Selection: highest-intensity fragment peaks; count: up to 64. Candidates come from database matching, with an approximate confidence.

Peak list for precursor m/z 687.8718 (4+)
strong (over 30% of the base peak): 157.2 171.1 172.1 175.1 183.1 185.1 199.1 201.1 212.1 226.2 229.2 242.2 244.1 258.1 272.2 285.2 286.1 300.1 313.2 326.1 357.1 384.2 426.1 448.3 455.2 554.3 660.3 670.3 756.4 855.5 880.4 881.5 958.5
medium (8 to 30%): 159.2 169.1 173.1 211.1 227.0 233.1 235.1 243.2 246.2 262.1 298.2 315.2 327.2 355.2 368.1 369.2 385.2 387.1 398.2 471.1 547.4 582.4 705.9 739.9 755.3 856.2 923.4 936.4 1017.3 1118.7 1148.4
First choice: VVVNGIVALLATGGSTNHTM[Oxidation]HLVAMAR
How sure: 90%
Calculated mass: 2747.4575 Da
Matched intensity: 19%
From protein: Phosphogluconate dehydratase (edd, P0ADF7)
Protein positions: 286-312
Species: Escherichia coli
Measured neutral mass: 2747.458 Da
Assignments: y(1) (175.1); y(2) (246.2); y(4) (448.3); y(5) (547.4); y(6) (660.3); b(2) (199.1); b(3) (298.2); b(6) (582.4); a(2) (171.1)

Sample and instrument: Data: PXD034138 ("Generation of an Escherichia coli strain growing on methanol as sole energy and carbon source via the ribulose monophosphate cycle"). Species: Escherichia coli. The protein sample was treated with trypsin for digestion. Acquisition was done on Orbitrap Fusion Lumos. The fragment scans are low resolution (about ±0.5 m/z).